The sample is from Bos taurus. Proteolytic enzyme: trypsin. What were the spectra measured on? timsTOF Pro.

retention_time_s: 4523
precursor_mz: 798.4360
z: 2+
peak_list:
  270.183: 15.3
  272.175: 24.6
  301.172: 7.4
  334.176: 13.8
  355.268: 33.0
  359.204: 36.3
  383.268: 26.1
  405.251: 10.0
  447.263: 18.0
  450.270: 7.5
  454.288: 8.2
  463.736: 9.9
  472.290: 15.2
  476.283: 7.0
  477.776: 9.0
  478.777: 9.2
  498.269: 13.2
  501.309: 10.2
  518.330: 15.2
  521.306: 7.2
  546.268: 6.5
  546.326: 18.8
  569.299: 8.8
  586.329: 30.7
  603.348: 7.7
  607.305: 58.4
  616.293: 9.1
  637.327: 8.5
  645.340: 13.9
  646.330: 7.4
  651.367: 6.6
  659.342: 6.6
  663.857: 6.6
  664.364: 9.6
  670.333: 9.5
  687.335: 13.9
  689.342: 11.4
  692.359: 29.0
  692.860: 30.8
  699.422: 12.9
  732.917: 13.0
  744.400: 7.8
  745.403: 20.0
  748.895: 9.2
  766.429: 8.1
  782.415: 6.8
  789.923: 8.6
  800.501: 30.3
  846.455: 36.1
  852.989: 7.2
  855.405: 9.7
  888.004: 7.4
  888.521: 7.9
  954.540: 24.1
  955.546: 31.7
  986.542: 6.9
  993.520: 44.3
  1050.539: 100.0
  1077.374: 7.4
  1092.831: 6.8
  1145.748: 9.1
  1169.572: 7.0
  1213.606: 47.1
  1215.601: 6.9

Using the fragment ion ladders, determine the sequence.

Neutral precursor mass: 1594.857 Da, from m/z 798.4360 at charge 2+.

y fragments, read from the C-terminus, starting with one water and one proton (19.018):
y2 272.175: +253.157 = a gap that fits P + R (order open)
y3 359.204: +87.029 = S
y4 472.290: +113.086 = L/I
y5 586.329: +114.039 = N
y6 699.422: +113.093 = L/I
y7 846.455: +147.033 = M(+15.99)
y8 993.520: +147.065 = F
y9 1050.539: +57.019 = G
y10 1213.606: +163.067 = Y
From the end of the y ladder to the whole peptide (MH+): 382.26 = a stretch of undetermined residues

Reading the b ions from the N-terminus, with a proton (1.007) as the start:
b(n) 270.183: +269.176 = a gap that fits L/I + R (order open)
b(n) 383.268: +113.085 = L/I
b(n) 546.326: +163.058 = Y
b(n) 603.348: +57.022 = G

That gives [269.176 Da]LYGFM[+15.9949]LNLS[253.157 Da]; these steps do not settle the rest. L is written for L/I.

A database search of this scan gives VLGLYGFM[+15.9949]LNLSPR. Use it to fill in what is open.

The gap of 269.176 is VLG, calculated 269.174.
The gap of 253.157 is PR, calculated 253.154.
Its calculated mass is 1594.854 Da, and the precursor gives 1594.857.

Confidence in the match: 0.99
Marked peaks: 1050.539 y9, 607.305 y10 2+, 1213.606 y10, 993.520 y8, 359.204 y3, 846.455 y7, 355.268 a4, 692.860 y12 2+ iso1, 586.329 y5, 692.359 y12 2+, 383.268 b4, 272.175 y2, 546.326 b5, 447.263 internal LGLY, 270.183 b3, 472.290 y4, 334.176 internal GLY, 699.422 y6, 664.364 y11 2+ iso1, 748.895 y13 2+, 569.299 y5-NH3, 789.923 parent-NH3 2+, 603.348 b6, 986.542 y9-CH4SO, 663.857 y11 2+